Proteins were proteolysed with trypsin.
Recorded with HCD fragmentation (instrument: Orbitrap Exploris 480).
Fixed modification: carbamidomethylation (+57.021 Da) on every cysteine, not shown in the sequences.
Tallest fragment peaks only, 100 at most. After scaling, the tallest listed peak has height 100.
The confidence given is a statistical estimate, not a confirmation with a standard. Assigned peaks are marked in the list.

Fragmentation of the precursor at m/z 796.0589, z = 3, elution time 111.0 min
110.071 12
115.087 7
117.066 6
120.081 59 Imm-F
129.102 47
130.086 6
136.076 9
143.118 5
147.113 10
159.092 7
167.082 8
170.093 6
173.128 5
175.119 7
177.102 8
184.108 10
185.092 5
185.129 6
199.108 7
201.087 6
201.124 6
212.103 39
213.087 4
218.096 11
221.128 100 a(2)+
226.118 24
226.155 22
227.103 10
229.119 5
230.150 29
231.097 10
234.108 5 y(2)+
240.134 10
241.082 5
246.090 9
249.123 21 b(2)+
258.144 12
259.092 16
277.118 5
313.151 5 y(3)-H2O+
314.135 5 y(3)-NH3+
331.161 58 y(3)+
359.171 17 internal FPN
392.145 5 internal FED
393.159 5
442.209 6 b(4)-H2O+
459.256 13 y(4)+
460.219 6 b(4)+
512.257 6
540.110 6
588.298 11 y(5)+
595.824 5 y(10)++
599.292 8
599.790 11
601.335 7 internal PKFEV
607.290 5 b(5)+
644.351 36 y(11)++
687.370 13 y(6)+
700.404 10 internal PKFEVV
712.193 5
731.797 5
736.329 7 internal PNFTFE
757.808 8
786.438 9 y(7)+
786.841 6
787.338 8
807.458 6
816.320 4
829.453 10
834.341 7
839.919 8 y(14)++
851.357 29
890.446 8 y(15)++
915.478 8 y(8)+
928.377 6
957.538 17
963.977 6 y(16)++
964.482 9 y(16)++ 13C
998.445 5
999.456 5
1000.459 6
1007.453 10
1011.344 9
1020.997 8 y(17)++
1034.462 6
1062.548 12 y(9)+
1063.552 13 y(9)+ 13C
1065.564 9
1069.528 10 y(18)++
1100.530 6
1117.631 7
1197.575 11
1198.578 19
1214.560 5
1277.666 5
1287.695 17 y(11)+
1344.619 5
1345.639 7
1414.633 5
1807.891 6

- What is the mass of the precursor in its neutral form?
  It comes to 2385.155 Da, via (m/z − 1.00728) × 3.

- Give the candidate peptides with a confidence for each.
  TFPNFTFEDPKFEVVEKPQS (prob. 99%)

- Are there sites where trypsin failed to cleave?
  The missed-cleavage count is 1, with no cut after K11.